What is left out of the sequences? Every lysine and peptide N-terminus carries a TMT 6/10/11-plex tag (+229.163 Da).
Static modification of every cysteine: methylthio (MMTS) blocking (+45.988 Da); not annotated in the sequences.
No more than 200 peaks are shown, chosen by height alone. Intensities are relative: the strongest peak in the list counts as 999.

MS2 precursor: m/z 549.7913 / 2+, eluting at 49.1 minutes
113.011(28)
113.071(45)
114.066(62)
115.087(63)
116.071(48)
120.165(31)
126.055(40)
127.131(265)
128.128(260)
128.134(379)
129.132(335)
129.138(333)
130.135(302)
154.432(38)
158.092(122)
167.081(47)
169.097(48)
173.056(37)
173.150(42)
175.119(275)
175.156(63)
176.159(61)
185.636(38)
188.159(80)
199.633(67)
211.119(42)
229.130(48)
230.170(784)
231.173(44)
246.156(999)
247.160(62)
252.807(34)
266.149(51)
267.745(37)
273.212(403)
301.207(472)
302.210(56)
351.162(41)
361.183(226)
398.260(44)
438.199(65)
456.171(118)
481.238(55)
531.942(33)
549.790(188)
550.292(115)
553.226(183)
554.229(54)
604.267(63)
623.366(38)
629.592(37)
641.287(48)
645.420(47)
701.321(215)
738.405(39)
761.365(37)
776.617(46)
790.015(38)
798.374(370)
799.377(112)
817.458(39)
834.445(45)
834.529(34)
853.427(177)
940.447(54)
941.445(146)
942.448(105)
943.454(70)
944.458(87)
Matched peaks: y(2) (246.16), whole tag (230.17), b(1) (301.21), a(1) (273.21), reporter (128.13), y(8) (798.37), reporter (129.13), reporter (129.14), reporter (130.14), y(1) (175.12), reporter (127.13), reporter (128.13), y(3) (361.18), y(7) (701.32), precursor^2 (549.79), int. PPAGDD (553.23), b(7) (853.43), y(1)-NH3 (158.09), int. PAGDD (456.17), precursor^2 M+1 (550.29), y(8) M+1 (799.38), int. PPAGD (438.20), y(6) (604.27), y(2) M+1 (247.16), b(1) M+1 (302.21), int. PPAGDD M+1 (554.23), int. PPA (266.15), y(2)-NH3 (229.13), int. PA (169.10), b(2) (398.26), whole tag M+1 (231.17), y(7)^2 (351.16), b(6) (738.41), b(5) (623.37), int. GD (173.06)
Best hit: APPAGDDAR
Estimated probability: 99%
Precursor error: +1.1 ppm
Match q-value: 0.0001
Source protein: Tripartite motif-containing protein 72 (TRIM72, Q1XH18)
Organism: Oryctolagus cuniculus
Observed mass: 1097.568 Da
Stretches of unproven order: A4-G5

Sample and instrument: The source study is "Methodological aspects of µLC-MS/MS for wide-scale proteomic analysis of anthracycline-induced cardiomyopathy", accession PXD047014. Material from Oryctolagus cuniculus was analysed. Experimental condition: strain: New Zealand White; material: left ventricular myocardium; tmt channels: daunorubicin-treated and saline control, 3 animals each. The enzyme used for digestion was trypsin. Instrument used: Q Exactive. Fragmentation used: HCD.